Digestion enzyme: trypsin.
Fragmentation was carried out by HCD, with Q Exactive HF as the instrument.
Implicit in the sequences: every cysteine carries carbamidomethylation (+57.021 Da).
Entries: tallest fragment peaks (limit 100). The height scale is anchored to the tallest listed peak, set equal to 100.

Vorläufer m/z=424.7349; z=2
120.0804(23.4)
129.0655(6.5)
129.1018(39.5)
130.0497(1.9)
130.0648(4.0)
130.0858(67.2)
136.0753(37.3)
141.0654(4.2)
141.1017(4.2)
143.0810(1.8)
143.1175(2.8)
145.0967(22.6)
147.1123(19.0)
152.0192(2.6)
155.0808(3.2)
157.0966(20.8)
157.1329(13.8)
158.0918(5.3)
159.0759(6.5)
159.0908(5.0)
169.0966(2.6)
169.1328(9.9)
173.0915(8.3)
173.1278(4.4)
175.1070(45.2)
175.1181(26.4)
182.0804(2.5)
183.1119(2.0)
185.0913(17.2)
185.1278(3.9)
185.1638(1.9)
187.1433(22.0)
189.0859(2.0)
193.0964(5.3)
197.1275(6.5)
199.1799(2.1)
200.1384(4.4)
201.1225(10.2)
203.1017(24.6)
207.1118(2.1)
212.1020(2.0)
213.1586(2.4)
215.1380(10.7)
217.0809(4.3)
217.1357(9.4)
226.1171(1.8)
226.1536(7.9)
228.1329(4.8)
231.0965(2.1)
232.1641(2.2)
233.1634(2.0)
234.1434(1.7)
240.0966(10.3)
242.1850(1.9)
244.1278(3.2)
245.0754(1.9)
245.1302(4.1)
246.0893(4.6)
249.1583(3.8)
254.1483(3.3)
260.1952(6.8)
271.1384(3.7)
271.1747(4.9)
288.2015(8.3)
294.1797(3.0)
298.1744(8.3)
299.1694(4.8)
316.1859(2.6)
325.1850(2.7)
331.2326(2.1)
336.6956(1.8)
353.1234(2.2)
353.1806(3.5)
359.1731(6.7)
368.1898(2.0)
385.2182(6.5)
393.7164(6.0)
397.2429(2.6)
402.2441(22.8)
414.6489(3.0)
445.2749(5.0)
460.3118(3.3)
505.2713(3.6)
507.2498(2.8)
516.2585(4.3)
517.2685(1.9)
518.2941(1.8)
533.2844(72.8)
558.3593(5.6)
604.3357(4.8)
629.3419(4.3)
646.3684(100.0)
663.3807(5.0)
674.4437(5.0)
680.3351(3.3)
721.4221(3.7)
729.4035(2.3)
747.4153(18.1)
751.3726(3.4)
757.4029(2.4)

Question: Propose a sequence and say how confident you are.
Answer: TTLMNIR
Confidence: 0.99

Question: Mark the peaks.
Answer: y1 (175.1181) | y2 (288.2015) | y3 (402.2441) | y4 (533.2844) | y5 (646.3684) | y6 (747.4153) | b2 (203.1017) | b3 (316.1859) | y1-NH3 (158.0918) | y2-NH3 (271.1747) | y3-NH3 (385.2182) | y4-NH3 (516.2585) | y5-NH3 (629.3419) | y6-H2O (729.4035) | b2-H2O (185.0913) | b3-H2O (298.1744) | a2 (175.1070) | internal LMN (359.1731)

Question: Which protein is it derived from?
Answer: Striated muscle-specific serine/threonine-protein kinase (Speg, Q62407), residues 1809 to 1815.

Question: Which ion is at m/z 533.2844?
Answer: The signal at m/z 533.2844 corresponds to y4, namely the last 4 residues (MNIR), charge 1+.